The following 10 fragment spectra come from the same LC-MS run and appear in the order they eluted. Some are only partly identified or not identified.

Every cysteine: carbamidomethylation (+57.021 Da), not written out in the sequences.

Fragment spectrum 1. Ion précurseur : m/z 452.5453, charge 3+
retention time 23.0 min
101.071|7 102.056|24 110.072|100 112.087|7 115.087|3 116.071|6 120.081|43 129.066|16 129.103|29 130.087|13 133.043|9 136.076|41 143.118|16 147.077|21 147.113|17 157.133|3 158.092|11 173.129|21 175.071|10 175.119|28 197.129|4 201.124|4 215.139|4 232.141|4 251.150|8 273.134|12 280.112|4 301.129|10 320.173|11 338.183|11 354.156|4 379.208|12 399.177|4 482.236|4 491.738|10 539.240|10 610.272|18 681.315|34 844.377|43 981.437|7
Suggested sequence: SSSLHYAACFGR
Probability: 99%
Other possibilities: -
Assigned peaks: 175.119 is y1, 232.141 is y2, 379.208 is y3, 539.240 is y4, 610.272 is y5, 681.315 is y6, 844.377 is y7, 981.437 is y8, 175.071 is b2, 158.092 is y1-17, 147.077 is a2, 173.129 is SL-28 internal, 201.124 is SL internal, 251.150 is LH internal, 273.134 is HY-28 internal, 301.129 is HY internal, 320.173 is SLH-18 internal, 338.183 is SLH internal, 110.072 is H immonium, 112.087 is R-17 immonium, 120.081 is F immonium, 133.043 is C(cam) immonium, 136.076 is Y immonium

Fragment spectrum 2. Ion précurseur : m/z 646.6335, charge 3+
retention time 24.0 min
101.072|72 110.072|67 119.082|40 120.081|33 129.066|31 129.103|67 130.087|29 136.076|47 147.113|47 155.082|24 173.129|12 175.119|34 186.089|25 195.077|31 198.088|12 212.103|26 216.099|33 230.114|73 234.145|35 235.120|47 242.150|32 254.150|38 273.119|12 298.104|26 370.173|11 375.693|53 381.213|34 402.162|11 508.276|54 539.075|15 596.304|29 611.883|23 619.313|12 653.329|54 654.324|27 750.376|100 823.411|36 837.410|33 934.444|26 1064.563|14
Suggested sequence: ASLQSGQEGAGDSPGSQFSK
Probability: 90%
Other possibilities: -
Assigned peaks: 147.113 is y1, 234.145 is y2, 381.213 is y3, 596.304 is y5, 653.329 is y6, 750.376 is y7, 375.693 is y7(2+), 837.410 is y8, 129.103 is y1-18, 130.087 is y1-17, 254.150 is b3-18, 654.324 is b7-18, 186.089 is GAG internal, 273.119 is QSG internal, 370.173 is PGSQ internal, 402.162 is SGQE internal, 101.072 is Q immonium, 120.081 is F immonium

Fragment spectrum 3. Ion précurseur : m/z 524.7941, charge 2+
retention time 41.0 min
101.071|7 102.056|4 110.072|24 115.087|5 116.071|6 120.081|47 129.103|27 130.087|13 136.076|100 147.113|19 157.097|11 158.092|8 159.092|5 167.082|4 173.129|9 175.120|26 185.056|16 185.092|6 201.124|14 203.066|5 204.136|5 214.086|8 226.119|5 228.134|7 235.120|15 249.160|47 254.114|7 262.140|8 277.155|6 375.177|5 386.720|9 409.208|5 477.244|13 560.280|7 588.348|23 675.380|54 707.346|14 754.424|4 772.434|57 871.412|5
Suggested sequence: YIPSSLNVR
Probability: 99%
Other possibilities: -
Assigned peaks: 175.120 is y1, 588.348 is y5, 675.380 is y6, 772.434 is y7, 386.720 is y7(2+), 277.155 is b2, 158.092 is y1-17, 754.424 is y7-18, 249.160 is a2, 157.097 is PS-28 internal, 167.082 is PS-18 internal, 173.129 is SL-28 internal, 185.092 is PS internal, 201.124 is SL internal, 228.134 is LN internal, 136.076 is Y immonium

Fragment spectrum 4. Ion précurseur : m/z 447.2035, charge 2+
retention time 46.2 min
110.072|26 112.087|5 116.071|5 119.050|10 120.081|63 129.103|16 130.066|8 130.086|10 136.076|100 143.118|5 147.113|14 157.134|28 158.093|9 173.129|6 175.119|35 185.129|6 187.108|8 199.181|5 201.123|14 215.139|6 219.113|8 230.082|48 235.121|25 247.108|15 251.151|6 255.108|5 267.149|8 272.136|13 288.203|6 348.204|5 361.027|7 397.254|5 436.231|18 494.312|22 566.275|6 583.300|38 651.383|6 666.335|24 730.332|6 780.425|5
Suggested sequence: YM(ox)FFNR
Probability: 99%
Other possibilities: -
Assigned peaks: 175.119 is y1, 436.231 is y3, 583.300 is y4, 730.332 is y5, 158.093 is y1-17, 272.136 is y2-17, 566.275 is y4-17, 666.335 is y5-64, 247.108 is b2-64, 112.087 is R-17 immonium, 120.081 is F immonium, 136.076 is Y immonium

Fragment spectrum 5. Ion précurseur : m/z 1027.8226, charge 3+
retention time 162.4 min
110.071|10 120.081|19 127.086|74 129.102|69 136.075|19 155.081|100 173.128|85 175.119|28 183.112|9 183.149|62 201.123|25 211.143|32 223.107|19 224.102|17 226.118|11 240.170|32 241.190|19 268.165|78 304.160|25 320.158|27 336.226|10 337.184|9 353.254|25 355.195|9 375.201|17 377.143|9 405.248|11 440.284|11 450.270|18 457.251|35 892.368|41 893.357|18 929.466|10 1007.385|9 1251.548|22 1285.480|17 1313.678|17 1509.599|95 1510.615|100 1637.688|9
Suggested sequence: SIGPLLSSSDNFLLKPQNYDNSEEEER
Probability: 90%
Other possibilities: -
Assigned peaks: 175.119 is y1, 304.160 is y2, 892.368 is y7, 1007.385 is y8, 1509.599 is y12, 1637.688 is y13, 201.123 is b2, 355.195 is b4, 183.112 is b2-18, 337.184 is b4-18, 450.270 is b5-18, 1313.678 is b13-18, 173.128 is a2, 268.165 is IGP internal, 375.201 is NFL internal, 377.143 is DNF internal, 120.081 is F immonium, 136.075 is Y immonium, 1510.615 is y12 isotope

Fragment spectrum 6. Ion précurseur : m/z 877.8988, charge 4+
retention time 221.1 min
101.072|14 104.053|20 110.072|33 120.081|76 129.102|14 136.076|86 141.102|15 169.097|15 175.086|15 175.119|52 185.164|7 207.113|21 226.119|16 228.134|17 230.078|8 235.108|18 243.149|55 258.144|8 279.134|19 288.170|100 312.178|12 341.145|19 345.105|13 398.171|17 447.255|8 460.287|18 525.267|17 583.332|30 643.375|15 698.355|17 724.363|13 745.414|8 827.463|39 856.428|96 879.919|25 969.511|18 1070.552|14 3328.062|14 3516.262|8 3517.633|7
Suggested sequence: YAYLNVVGMVGSIDNDFCGTDM(ox)TIGTDSALHR
Probability: 45%
Other possibilities: YAYLNVVGM(ox)VGSIDNDFCGTDMTIGTDSALHR (45%)
The fragments leave the site open.
Assigned peaks, taking the likeliest candidate: 175.119 is y1, 312.178 is y2, 583.332 is y5, 698.355 is y6, 856.428 is y8, 969.511 is y9, 1070.552 is y10, 235.108 is b2, 398.171 is b3, 724.363 is b6, 207.113 is a2, 228.134 is LN internal, 230.078 is DN internal, 258.144 is GSI internal, 345.105 is DND internal, 104.053 is M immonium, 110.072 is H immonium, 120.081 is F immonium, 136.076 is Y immonium

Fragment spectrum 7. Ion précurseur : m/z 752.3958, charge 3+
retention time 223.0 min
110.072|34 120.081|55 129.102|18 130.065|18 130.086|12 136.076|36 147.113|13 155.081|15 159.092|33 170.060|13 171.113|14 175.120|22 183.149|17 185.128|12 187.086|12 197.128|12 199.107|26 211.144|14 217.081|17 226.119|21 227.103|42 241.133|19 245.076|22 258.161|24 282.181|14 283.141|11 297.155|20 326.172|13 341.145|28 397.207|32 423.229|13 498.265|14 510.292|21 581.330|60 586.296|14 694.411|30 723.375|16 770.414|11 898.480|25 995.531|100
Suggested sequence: DPLALALPENPEPGAALYTFR
Probability: 99%
Other possibilities: -
Assigned peaks: 175.120 is y1, 423.229 is y3, 586.296 is y4, 770.414 is y6, 898.480 is y8, 995.531 is y9, 498.265 is y9(2+), 326.172 is b3, 397.207 is b4, 510.292 is b5, 581.330 is b6, 694.411 is b7, 155.081 is PG internal, 183.149 is PL-28 internal, 185.128 is LA internal, 199.107 is PE-28 internal, 211.144 is PL internal, 226.119 is PGA internal, 227.103 is PE internal, 282.181 is PLA internal, 297.155 is PGAA internal, 341.145 is PEN internal, 120.081 is F immonium, 136.076 is Y immonium

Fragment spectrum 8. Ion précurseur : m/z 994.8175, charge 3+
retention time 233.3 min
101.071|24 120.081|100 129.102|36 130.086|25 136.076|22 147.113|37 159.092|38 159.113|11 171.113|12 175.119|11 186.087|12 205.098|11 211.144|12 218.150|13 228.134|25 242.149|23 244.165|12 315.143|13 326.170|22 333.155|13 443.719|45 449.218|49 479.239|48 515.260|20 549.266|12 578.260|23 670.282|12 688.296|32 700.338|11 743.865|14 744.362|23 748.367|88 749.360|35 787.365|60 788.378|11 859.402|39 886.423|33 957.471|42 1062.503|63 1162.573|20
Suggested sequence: SPLDGAM(ox)VVAASSVQGFSTVWQGLECAAK
Probability: 90%
Other possibilities: -
Assigned peaks: 147.113 is y1, 218.150 is y2, 449.218 is y4, 578.260 is y5, 748.367 is y7, 1062.503 is y9, 688.296 is b7, 787.365 is b8, 957.471 is b10, 129.102 is y1-18, 130.086 is y1-17, 859.402 is y8-17, 670.282 is b7-18, 171.113 is VA internal, 186.087 is QG internal, 205.098 is GF internal, 211.144 is PL internal, 228.134 is VQ internal, 242.149 is VAA internal, 315.143 is WQ internal, 326.170 is PLD internal, 333.155 is QGF internal, 515.260 is TVWQ internal, 101.071 is Q immonium, 120.081 is F immonium, 159.092 is W immonium

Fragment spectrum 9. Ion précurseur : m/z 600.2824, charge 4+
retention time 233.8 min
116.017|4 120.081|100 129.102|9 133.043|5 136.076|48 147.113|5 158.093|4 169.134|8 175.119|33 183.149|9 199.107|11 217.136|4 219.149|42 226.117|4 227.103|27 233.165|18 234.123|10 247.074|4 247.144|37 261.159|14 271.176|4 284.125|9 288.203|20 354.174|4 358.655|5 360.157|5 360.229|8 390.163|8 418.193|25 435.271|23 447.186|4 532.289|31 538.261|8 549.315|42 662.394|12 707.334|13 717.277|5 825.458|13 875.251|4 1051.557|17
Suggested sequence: DLIMDN(deam)CEELIPEYLNFIR
Probability: 70%
Other possibilities: DLIMDNCEELIPEYLNFIR with an M+1 precursor (20%)
A deamidated peptide is hard to tell from a heavier isotope of the unmodified one.
Assigned peaks, taking the likeliest candidate: 175.119 is y1, 288.203 is y2, 435.271 is y3, 549.315 is y4, 662.394 is y5, 825.458 is y6, 1051.557 is y8, 158.093 is y1-17, 271.176 is y2-17, 532.289 is y4-17, 199.107 is PE-28 internal, 227.103 is PE internal, 233.165 is FI-28 internal, 247.074 is MD internal, 261.159 is FI internal, 360.157 is IMD internal, 390.163 is PEY internal, 538.261 is YLNF internal, 120.081 is F immonium, 133.043 is C(cam) immonium, 136.076 is Y immonium

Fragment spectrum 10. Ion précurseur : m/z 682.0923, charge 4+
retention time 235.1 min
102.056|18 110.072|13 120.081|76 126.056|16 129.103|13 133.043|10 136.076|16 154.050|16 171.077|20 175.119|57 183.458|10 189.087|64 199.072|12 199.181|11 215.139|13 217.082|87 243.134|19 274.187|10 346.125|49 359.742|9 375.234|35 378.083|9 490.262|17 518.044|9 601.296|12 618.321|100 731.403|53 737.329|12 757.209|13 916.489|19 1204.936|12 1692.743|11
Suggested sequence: SEELVAEAHNLCTLLENAIQDTVR
Probability: 90%
Other possibilities: -
Assigned peaks: 175.119 is y1, 274.187 is y2, 375.234 is y3, 490.262 is y4, 618.321 is y5, 731.403 is y6, 916.489 is y8, 217.082 is b2, 346.125 is b3, 601.296 is y5-17, 199.072 is b2-18, 189.087 is a2, 215.139 is TL internal, 243.134 is EL internal, 102.056 is E immonium, 110.072 is H immonium, 133.043 is C(cam) immonium

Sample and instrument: The sample comes from Homo sapiens. Sample conditions: strain: HUVEC (primary human umbilical vein endothelial cells); material: endothelial cells; extract: cytoplasmic protein fraction; treatment: untreated control; method: Q Exactive, data-dependent acquisition, label-free. Digestion was done with trypsin. Peptides were fragmented with HCD.